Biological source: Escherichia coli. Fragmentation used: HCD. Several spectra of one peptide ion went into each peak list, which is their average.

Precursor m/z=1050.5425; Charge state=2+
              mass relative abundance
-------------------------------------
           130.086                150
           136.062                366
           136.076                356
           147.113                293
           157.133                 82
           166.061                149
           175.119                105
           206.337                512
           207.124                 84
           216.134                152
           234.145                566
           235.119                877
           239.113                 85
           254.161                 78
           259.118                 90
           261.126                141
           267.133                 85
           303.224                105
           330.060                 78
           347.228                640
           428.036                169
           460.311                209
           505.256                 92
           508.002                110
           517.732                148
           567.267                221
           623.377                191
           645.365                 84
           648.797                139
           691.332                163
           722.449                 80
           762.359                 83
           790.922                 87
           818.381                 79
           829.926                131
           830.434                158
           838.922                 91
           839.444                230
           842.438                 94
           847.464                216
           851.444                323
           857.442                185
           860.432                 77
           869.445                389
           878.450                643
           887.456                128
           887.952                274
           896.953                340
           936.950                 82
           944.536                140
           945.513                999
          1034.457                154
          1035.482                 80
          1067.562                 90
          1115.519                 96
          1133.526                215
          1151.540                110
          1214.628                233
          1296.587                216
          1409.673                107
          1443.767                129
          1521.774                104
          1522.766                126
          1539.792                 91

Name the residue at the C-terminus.
Lysine (K).

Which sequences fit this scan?
T(ph)IKPHTKFESEVYILSK
Estimated probability: 99%
Could also be: nothing close

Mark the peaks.
y1-NH3+ 130.086
Imm-Y 136.076
y1+ 147.113
y2-H2O+ 216.134
y2+ 234.145
y3+ 347.228
y4+ 460.311
y5+ 623.377
y6+ 722.449
y13++ 790.922
y14-H2O++ 830.434
y14++ 839.444
y9+ 1067.562
y10+ 1214.628
y12+ 1443.767

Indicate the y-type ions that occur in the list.
y1, y2, y3, y4, y5, y6, y9, y10, y12, y13 and y14.